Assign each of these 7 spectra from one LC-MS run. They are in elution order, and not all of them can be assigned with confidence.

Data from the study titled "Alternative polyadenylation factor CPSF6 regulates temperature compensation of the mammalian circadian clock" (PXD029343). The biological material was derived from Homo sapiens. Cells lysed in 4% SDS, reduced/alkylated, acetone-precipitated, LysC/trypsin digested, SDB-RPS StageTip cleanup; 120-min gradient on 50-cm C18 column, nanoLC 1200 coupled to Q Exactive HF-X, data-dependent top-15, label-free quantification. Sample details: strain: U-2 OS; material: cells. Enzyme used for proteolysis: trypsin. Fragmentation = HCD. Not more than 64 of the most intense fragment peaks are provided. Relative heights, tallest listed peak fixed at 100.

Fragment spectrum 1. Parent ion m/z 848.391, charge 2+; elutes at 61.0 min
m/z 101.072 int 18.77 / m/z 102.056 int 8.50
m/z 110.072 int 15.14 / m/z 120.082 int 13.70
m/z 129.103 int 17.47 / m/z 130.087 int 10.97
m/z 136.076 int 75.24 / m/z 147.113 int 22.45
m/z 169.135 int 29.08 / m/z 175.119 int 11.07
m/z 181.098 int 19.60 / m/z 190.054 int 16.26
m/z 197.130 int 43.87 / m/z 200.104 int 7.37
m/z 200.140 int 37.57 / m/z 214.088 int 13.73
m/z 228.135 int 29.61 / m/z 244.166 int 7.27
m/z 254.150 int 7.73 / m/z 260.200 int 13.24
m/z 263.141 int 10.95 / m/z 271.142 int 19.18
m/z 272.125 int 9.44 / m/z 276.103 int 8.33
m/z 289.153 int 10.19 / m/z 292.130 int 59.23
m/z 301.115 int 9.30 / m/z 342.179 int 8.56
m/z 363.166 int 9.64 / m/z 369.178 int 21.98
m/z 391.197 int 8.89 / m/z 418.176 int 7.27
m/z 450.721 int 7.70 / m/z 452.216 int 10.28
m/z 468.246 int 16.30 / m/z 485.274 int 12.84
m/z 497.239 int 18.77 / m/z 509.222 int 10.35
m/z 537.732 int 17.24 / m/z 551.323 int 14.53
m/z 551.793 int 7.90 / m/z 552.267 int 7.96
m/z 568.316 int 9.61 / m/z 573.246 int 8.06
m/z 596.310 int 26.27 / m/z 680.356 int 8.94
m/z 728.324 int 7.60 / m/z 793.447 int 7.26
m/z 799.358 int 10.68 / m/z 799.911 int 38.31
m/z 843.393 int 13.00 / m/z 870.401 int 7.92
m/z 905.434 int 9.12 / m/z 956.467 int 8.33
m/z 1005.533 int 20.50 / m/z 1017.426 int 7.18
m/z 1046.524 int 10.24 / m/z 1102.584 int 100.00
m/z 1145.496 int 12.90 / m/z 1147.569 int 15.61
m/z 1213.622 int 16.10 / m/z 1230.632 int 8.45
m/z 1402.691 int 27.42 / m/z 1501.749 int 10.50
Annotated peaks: 289.153 is y3, 452.216 is y4, 228.135 is b2, 342.179 is b3, 728.324 is b7, 799.358 is b8, 870.401 is b9, 1017.426 is b10, 1145.496 is b12, 271.142 is y3-H2O, 272.125 is y3-NH3, 200.140 is a2, 276.103 is int(AM(ox)G), 301.115 is int(NAD), 363.166 is int(YQA), 391.197 is int(VYQ), 101.072 is immonium Q, 102.056 is immonium E, 136.076 is immonium Y
Best hit: NINADEAAAM(ox)GAVYQAA
Certainty: 98%
Explained intensity: 28%; From protein: Hypoxia up-regulated protein 1 (HYOU1, Q9Y4L1); Order not shown by the fragments: N1-I2, A4-A7, G11-A12, Q15-A17

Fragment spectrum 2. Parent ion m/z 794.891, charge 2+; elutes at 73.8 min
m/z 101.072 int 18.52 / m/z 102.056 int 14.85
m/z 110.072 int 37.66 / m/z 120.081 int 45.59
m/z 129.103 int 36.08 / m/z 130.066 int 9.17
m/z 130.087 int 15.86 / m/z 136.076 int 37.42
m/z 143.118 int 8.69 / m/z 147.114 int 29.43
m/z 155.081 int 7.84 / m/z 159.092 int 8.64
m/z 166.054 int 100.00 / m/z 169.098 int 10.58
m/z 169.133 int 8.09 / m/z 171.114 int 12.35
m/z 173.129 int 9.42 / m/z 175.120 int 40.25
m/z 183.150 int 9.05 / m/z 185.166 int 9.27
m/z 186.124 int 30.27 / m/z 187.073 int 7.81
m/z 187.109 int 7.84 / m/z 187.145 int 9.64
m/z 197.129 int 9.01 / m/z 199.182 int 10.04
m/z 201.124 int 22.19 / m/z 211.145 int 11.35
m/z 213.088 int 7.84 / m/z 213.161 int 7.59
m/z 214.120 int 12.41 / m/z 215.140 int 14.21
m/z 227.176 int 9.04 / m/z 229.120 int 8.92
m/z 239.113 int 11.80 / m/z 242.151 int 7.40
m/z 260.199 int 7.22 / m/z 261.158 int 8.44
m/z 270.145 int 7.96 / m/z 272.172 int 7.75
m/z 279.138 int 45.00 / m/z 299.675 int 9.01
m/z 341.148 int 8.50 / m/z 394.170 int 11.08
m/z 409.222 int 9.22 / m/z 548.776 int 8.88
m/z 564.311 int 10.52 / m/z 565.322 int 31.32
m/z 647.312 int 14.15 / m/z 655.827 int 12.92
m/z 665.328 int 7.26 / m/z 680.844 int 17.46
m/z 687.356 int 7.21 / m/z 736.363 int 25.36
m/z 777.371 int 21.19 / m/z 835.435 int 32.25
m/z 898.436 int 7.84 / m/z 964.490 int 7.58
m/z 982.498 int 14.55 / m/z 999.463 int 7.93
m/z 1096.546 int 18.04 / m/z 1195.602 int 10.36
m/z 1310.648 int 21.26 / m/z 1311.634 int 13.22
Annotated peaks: 166.054 is y1, 279.138 is y2, 394.170 is y3, 665.328 is b6, 736.363 is b7, 835.435 is b8, 982.498 is b9, 1096.546 is b10, 548.776 is b10++, 1195.602 is b11, 1310.648 is b12, 655.827 is b12++, 215.140 is y2-CH4SO, 647.312 is b6-H2O, 964.490 is b9-H2O, 171.114 is a2, 173.129 is int(IS-CO), 183.150 is int(PI-CO), 186.124 is int(NV-CO), 201.124 is int(IS), 211.145 is int(PI), 214.120 is int(NV), 229.120 is int(DL), 102.056 is immonium E, 110.072 is immonium H, 120.081 is immonium F
Best hit: TPISEHAVFNVDLM(ox)
Certainty: 75%
Could also be: TIPSEHAVFNVDLM(ox), 25%

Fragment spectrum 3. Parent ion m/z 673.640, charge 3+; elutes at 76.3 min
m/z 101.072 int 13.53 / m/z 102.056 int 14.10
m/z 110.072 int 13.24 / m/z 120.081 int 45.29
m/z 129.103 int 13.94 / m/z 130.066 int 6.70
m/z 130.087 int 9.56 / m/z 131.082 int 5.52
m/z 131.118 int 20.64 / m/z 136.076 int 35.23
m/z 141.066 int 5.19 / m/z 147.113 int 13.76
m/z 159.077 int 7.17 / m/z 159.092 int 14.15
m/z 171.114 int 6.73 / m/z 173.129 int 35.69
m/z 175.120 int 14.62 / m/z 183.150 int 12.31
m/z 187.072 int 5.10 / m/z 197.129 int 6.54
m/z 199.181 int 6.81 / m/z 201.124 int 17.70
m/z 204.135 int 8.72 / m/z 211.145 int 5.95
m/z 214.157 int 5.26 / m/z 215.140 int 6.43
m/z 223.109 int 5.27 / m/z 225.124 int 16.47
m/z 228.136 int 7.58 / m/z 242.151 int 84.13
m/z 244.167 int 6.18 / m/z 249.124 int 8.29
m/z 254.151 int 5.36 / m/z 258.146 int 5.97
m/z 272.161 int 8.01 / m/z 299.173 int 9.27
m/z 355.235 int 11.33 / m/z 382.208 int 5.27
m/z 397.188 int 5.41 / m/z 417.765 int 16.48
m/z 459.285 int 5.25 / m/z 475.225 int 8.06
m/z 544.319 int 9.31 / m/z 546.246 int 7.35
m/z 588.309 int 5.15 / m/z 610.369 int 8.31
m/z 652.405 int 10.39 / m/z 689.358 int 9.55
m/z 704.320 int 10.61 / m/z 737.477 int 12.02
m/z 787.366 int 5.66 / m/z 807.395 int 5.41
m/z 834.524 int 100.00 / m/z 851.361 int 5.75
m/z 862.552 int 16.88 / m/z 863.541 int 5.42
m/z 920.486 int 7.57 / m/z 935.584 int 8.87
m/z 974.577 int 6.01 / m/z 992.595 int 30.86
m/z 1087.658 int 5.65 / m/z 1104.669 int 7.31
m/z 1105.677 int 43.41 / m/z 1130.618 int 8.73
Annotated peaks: 147.113 is y1, 204.135 is y2, 704.320 is y7, 851.361 is y8, 201.124 is b2, 129.103 is y1-H2O, 130.087 is y1-NH3, 787.366 is y8-CH4SO, 173.129 is a2, 101.072 is immonium Q, 102.056 is immonium E, 120.081 is immonium F, 136.076 is immonium Y, 159.092 is immonium W
Best hit: SLYGGFVEWQM(ox)GEQADGK isolated at M+1
Certainty: 65%

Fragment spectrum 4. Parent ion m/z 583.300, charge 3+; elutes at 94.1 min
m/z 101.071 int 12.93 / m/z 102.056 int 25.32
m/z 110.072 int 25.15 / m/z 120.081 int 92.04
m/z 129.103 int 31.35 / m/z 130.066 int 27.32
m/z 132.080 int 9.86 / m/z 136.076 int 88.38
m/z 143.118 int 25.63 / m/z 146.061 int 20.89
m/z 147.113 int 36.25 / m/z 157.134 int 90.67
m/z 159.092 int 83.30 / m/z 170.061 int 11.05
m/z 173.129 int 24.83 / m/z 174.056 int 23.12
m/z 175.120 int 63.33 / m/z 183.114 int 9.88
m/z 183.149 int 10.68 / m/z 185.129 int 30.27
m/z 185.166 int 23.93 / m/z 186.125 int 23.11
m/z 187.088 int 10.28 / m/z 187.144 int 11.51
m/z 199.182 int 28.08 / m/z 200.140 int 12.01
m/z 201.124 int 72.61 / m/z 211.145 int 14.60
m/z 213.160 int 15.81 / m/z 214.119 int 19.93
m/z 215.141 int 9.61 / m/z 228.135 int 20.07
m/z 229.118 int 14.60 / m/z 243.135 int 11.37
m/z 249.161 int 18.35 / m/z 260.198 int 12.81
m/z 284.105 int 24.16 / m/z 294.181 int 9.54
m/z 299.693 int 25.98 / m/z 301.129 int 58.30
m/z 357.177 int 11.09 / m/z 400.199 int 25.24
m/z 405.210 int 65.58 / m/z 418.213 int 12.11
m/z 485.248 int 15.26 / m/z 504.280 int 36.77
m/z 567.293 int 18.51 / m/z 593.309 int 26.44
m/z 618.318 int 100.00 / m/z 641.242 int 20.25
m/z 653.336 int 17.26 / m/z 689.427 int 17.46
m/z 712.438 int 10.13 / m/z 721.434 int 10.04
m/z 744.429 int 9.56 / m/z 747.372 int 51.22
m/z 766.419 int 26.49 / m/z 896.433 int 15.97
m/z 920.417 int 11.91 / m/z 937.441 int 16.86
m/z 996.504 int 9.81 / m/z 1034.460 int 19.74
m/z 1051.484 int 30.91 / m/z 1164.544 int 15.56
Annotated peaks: 175.120 is y1, 405.210 is y3, 504.280 is y4, 618.318 is y5, 747.372 is y6, 937.441 is y7, 1051.484 is y8, 185.129 is b2, 485.248 is b4, 920.417 is y7-NH3, 1034.460 is y8-NH3, 567.293 is b5-NH3, 157.134 is a2, 400.199 is int(WNV), 418.213 is int(INW(kyn)), 102.056 is immonium E, 159.092 is immonium W
Best hit: AIWNVINW(kyn)ENVTER
Certainty: 90%
Explained intensity: 39%; From protein: Superoxide dismutase [Mn], mitochondrial (SOD2, P04179); Order not shown by the fragments: A1-I2, W3-N4, V5-I6, T12-E13

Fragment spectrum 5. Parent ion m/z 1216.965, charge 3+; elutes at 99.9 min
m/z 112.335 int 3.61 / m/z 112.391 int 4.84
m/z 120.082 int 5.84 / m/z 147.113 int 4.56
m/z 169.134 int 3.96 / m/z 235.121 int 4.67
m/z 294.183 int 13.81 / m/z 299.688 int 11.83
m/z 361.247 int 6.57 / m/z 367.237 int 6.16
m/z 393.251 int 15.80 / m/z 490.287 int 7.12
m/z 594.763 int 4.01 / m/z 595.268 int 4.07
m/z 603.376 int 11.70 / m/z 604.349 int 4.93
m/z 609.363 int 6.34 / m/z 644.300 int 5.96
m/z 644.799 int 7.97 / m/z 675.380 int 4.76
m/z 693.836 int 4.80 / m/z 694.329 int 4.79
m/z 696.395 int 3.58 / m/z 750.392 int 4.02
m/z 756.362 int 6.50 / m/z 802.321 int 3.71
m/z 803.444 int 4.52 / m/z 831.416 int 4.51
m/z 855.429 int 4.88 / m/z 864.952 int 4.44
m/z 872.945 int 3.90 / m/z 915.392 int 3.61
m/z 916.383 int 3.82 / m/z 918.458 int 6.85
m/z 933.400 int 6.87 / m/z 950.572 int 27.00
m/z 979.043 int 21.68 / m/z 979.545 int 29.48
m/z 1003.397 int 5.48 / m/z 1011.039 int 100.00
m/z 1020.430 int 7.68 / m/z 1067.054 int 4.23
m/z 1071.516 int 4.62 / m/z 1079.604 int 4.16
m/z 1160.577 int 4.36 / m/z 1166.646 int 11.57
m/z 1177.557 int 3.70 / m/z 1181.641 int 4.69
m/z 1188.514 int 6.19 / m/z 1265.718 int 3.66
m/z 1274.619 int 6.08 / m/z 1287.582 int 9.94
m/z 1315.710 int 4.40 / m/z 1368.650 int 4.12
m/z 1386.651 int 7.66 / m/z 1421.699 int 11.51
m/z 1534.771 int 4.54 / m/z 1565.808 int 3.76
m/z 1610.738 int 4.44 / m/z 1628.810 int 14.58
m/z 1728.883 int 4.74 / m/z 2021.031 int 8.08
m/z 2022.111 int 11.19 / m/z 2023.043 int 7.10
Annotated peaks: 147.113 is y1, 361.247 is y3, 490.287 is y4, 603.376 is y5, 950.572 is y8, 1079.604 is y9, 1166.646 is y10, 1265.718 is y11, 1011.039 is y18++, 1181.641 is y21++, 933.400 is b9, 1020.430 is b10, 1188.514 is b12, 1287.582 is b13, 1386.651 is b14, 2021.031 is b20, 979.043 is y18-CH4SO++, 1067.054 is y19-NH3++, 915.392 is b9-H2O, 916.383 is b9-NH3, 1003.397 is b10-NH3, 1368.650 is b14-H2O, 235.121 is int(PH), 294.183 is int(PPV), 367.237 is int(PAVV), 393.251 is int(PPVV), 609.363 is int(PAVVLE), 120.082 is immonium F, 979.545 is y18-CH4SO++ M+1
Best hit: AFGPSETNESPAVVLEPPVVSM(ox)EVSEPHILETLK
Certainty: 90%
Explained intensity: 64%; From protein: Protein SON (SON, P18583); Order not shown by the fragments: A1-E9, P11-A12, L15-E16, P17-V20, S21-E23, P27-I29, T32-L33

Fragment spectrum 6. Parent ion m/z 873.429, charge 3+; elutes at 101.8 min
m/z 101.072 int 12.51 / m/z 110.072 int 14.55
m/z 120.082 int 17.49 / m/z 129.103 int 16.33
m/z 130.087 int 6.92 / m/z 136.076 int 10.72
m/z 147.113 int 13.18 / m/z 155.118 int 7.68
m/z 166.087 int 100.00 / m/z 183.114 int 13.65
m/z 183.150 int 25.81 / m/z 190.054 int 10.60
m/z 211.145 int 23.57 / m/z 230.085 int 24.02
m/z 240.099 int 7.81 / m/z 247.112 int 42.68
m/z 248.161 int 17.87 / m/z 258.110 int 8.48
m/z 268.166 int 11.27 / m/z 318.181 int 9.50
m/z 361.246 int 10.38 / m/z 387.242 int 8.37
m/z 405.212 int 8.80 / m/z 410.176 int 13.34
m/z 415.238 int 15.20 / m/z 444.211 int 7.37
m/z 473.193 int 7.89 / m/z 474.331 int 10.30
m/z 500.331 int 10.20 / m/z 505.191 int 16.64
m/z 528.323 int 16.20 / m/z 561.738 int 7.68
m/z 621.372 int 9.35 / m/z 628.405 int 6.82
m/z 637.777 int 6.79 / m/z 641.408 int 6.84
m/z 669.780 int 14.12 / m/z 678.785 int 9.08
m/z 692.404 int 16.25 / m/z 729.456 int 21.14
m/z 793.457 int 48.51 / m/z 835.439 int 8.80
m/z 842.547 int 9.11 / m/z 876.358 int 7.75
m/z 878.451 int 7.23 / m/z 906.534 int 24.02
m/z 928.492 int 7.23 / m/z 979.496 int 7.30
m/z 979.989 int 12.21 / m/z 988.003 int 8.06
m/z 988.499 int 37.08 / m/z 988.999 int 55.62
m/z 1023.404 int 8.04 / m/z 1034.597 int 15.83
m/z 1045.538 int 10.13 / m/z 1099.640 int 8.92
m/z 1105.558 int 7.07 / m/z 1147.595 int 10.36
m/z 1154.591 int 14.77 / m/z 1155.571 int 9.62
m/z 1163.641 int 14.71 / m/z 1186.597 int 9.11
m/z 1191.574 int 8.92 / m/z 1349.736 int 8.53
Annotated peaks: 147.113 is y1, 248.161 is y2, 361.246 is y3, 474.331 is y4, 621.372 is y5, 692.404 is y6, 793.457 is y7, 906.534 is y8, 1034.597 is y9, 1163.641 is y10, 1349.736 is y12, 505.191 is b8++, 561.738 is b9++, 678.785 is b11++, 129.103 is y1-H2O, 130.087 is y1-NH3, 628.405 is y6-CH4SO, 729.456 is y7-CH4SO, 1099.640 is y10-CH4SO, 669.780 is b11-H2O++, 444.211 is int(SVEQ), 101.072 is immonium Q, 110.072 is immonium H, 120.082 is immonium F, 136.076 is immonium Y
Best hit: VMYM(diox)GEEHLFSVEQITAM(ox)LLTK
Certainty: 65%
Could also be: VM(diox)YMGEEHLFSVEQITAM(ox)LLTK, 20%
From protein: Heat shock protein 105 kDa (HSPH1, Q92598)

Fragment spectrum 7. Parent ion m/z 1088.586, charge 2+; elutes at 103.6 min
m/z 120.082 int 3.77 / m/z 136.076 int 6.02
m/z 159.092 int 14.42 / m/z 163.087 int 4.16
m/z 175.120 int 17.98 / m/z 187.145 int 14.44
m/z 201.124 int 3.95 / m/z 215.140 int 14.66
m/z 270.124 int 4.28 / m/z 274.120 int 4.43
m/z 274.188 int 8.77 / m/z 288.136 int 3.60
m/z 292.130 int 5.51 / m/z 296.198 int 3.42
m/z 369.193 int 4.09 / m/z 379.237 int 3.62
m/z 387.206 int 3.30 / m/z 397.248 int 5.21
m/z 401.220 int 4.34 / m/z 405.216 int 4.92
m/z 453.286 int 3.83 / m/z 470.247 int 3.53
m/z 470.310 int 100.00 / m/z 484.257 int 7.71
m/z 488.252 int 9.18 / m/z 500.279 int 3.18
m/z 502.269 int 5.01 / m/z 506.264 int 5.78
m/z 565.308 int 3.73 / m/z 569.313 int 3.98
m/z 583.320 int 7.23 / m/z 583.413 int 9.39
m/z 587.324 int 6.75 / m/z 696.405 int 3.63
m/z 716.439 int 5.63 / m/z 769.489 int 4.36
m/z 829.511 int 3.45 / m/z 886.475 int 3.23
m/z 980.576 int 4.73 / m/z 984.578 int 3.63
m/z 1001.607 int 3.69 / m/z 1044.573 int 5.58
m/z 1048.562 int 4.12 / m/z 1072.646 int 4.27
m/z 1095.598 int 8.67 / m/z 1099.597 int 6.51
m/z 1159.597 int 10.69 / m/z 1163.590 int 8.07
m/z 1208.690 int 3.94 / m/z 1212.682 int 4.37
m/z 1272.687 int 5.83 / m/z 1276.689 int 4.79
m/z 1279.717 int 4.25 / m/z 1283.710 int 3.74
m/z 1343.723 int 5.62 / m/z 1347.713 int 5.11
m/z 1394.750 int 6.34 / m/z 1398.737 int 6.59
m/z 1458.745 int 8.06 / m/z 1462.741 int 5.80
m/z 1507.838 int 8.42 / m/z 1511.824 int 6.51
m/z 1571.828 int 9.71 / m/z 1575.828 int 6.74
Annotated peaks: 175.120 is y1, 274.188 is y2, 470.310 is y4, 1044.573 is y8, 1159.597 is y9, 1272.687 is y10, 1343.723 is y11, 1458.745 is y12, 1571.828 is y13, 886.475 is y15++, 215.140 is b2, 405.216 is b3, 506.264 is b4, 453.286 is y4-NH3, 980.576 is y8-CH4SO, 1095.598 is y9-CH4SO, 1208.690 is y10-CH4SO, 1279.717 is y11-CH4SO, 1394.750 is y12-CH4SO, 1507.838 is y13-CH4SO, 387.206 is b3-H2O, 488.252 is b4-H2O, 587.324 is b5-H2O, 187.145 is a2, 201.124 is int(TV), 274.120 is int(W(kyn)T-H2O), 292.130 is int(W(kyn)T), 296.198 is int(PVV), 159.092 is immonium W
Best hit: TLW(kyn)TVLDAIDQM(ox)WLPVVR
Certainty: 75%
Could also be: TLWTVLDAIDQM(ox)W(kyn)LPVVR, 5%